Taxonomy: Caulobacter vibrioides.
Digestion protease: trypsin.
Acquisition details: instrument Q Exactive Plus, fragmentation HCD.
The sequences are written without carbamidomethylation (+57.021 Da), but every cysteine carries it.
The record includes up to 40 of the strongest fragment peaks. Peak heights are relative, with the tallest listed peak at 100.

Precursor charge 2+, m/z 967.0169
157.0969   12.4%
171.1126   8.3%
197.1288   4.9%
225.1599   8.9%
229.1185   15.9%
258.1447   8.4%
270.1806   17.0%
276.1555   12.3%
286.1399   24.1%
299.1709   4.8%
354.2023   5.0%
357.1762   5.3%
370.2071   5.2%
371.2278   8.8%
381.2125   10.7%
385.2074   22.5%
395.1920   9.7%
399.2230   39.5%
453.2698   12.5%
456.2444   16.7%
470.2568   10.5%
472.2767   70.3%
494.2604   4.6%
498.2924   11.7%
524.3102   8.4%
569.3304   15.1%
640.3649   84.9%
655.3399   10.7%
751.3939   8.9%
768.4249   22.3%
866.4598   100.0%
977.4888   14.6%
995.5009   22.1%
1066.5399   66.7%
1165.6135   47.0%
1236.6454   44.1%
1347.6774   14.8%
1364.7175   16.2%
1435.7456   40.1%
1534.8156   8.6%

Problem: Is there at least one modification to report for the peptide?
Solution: No, there is none to report.

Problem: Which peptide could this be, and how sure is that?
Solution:
1) IGVEVAQAVAEPEPAPVEK	very high, 99%

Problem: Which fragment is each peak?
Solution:
  866.46 y8+
  640.36 y6+
  472.28 y4+
  1066.54 y10+
  1165.61 y11+
  1236.65 y12+
  1435.75 y14+
  399.22 b4+
  286.14 internal-GVE
  385.21 internal-GVEV
  768.42 b8+
  995.50 y9+
  270.18 b3+
  1364.72 y13+
  229.12 internal-VE
  569.33 b6+
  1347.68 y13-NH3+
  977.49 y9-H2O+
  157.10 internal-GV
  276.16 y2+
  498.29 b5+
  381.21 b4-H2O+
  395.19 internal-PEPA
  751.39 b8-NH3+
  371.23 a4+
  1534.82 y15+
  258.14 y2-H2O+
  171.11 b2+
  370.21 internal-VAQA
  197.13 internal-PV
  299.17 internal-VAQ
  494.26 internal-PAPVE